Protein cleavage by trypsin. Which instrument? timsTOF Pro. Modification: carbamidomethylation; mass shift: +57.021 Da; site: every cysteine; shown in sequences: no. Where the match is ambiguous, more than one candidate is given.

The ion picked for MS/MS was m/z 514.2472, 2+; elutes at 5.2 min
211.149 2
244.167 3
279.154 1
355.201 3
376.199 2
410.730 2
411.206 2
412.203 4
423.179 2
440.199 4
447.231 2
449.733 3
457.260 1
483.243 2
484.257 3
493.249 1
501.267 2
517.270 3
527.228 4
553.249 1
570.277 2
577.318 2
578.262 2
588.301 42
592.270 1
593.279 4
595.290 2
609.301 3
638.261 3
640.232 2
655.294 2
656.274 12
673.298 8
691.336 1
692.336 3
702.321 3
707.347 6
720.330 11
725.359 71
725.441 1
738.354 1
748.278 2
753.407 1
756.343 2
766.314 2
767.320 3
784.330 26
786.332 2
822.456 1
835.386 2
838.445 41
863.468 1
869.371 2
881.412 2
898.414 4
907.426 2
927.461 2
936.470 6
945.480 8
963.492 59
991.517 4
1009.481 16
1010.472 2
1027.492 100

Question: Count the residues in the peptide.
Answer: 8 residues in total.

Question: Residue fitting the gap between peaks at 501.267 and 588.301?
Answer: gap=87.034; residue=serine (S); residue mass=87.032

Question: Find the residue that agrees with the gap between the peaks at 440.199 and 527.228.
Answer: Gap 87.029: serine (S), residue mass 87.032.

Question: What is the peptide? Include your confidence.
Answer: (ac)-M(ox)IHSEQPK
Conf.: 0.99
Alternative assignments: none close

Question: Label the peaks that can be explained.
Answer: 244.167: y2, 501.267: y4, 588.301: y5, 725.359: y6, 838.445: y7, 440.199: b3, 527.228: b4, 656.274: b5, 784.330: b6, 355.201: y3-NH3, 707.347: y6-H2O, 376.199: b3-CH4SO, 638.261: b5-H2O, 720.330: b6-CH4SO, 766.314: b6-H2O, 412.203: a3, 1027.492: precursor

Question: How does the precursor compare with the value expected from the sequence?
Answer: The mass error is -0.6 ppm, as the calculated m/z is 514.2475.

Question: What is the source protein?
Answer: Calcium-transporting ATPase (AM587_10007130, A0A0W8DZR8), residues 1 to 8; number of other genes with the same peptide: 3.

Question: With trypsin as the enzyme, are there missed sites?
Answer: No site was missed.